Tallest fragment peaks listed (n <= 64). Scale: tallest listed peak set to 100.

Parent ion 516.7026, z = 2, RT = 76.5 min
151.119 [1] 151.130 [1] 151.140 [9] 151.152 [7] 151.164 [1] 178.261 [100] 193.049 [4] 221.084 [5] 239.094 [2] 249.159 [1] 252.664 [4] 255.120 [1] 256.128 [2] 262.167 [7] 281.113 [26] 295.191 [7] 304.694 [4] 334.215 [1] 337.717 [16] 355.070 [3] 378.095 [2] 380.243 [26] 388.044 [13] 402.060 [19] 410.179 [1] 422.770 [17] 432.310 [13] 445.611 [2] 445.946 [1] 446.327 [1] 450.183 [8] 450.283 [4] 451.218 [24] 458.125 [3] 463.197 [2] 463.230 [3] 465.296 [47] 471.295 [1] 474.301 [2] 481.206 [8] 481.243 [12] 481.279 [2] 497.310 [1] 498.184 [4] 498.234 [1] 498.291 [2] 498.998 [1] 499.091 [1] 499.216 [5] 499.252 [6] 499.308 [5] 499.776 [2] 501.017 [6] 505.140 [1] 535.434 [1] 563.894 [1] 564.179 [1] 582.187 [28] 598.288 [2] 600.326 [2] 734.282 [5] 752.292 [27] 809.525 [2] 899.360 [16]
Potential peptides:
  DDM(+15.99)GFGLFD: very high
Mods: oxidation on M3
Monoisotopic mass: 1031.3906 Da
Precursor error: +0.0 ppm
Explained intensity: 25%
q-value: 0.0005
Observed mass: 1031.391 Da
Assignments:
m/z 281.113: y_2
m/z 378.095: b_3
m/z 451.218: y_4
m/z 564.179: b_5-H2O
m/z 582.187: b_5
m/z 598.288: y_5
m/z 734.282: b_7-H2O
m/z 752.292: b_7
m/z 899.360: b_8

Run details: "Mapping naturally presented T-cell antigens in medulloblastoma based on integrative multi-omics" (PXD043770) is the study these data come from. Organism: Homo sapiens. Conditions of this sample: material: brain tumor tissue; clinical group: medulloblastoma; extract: HLA class I immunoprecipitation (W6/32). Protease treatment was omitted before the peptides were measured. Setup: Orbitrap Fusion Lumos, CID.